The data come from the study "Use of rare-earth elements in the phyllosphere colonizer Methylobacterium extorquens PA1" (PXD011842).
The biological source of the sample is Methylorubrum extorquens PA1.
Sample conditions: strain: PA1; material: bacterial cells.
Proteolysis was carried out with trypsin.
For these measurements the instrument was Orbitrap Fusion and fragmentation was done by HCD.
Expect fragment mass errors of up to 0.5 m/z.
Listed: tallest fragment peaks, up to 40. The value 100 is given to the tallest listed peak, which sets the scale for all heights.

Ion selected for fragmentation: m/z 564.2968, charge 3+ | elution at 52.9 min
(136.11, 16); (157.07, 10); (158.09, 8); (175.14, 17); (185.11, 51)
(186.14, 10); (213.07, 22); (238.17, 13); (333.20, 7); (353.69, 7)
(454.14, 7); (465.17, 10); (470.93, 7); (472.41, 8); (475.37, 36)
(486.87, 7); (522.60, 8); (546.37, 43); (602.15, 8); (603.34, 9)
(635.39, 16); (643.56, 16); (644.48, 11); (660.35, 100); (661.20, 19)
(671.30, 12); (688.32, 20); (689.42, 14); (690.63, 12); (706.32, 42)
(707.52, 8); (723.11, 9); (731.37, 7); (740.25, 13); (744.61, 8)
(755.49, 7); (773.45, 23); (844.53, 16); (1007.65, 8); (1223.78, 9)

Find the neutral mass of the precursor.
Taking the proton mass 1.00728 off the m/z and then multiplying by 3 gives 1689.869 Da.

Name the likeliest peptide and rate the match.
#1 IVPSASEYAINASNVR (very strong)

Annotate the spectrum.
136.11: imm. Y, 157.07: y1-H2O, 175.14: y1, 185.11: a2, 213.07: b2, 238.17: y4(2+), 475.37: y4, 546.37: y5, 603.34: y11-H2O(2+), 643.56: b13-H2O(2+), 660.35: y6, 661.20: y6 iso1, 740.25: y14(2+), 755.49: y7-H2O, 773.45: y7, 844.53: y8, 1007.65: y9, 1223.78: y11

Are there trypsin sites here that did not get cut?
Zero missed sites.

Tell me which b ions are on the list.
b2.